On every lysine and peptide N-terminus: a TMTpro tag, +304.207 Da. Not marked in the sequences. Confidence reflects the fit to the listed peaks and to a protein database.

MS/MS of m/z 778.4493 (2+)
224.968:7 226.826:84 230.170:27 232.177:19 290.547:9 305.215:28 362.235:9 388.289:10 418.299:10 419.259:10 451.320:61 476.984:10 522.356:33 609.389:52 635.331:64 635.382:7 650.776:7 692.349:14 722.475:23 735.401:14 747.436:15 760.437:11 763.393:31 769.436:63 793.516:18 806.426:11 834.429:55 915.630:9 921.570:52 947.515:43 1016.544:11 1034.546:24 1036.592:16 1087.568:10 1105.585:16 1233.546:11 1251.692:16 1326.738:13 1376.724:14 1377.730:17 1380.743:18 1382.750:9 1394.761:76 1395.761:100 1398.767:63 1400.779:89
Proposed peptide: GGTDGAALSAK (99%)
Mods: only the fixed ones | Formula: C54[13C]14H116N14[15N]4O22 | Calculated mass: 1554.8863 Da | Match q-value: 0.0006 | Protein match: Peptidase T (pepT, Q6MJ83) | Precursor neutral mass: 1554.884 Da | Order not fixed by the main ion series: none
Ion assignments:
ion	m/z
y1	451.320
y2	522.356
y3	609.389
y4	722.475
y5	793.516
y7	921.570
y8	1036.592
b1	362.235
b2	419.259
b4	635.331
b5	692.349
b6	763.393
b7	834.429
b8	947.515
b9	1034.546
b10	1105.585
b9-H2O	1016.544
b10-H2O	1087.568
a6	735.401
precursor-H2O++	769.436
tag ion	305.215

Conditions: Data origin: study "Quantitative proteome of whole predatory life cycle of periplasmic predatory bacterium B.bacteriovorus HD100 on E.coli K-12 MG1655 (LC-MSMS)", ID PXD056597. The analysed material came from Bdellovibrio bacteriovorus HD100. Sample conditions: strain: HD100 and K-12 MG1655; material: cell pellet; genotype: wild type; medium: Ca/HEPES buffer. Digestion was done with trypsin. Which instrument? Orbitrap Fusion Lumos.